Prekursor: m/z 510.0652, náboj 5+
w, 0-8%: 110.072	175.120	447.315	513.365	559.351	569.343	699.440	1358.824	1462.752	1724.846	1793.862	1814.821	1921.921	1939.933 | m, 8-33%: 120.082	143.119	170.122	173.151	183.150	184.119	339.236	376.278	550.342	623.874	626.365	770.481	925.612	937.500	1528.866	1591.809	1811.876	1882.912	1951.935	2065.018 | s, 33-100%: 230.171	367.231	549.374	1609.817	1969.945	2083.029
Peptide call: no peptide assigned
Measured neutral mass: 2545.290 Da

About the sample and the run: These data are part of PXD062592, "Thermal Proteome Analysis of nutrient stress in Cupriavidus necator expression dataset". Species of origin: Cupriavidus necator H16. Conditions of this sample: strain: H16; material: cells. Peptides were produced with trypsin as the protease. The peptides were measured on Q Exactive. Charge deconvolution was applied to those fragments whose charge was readable.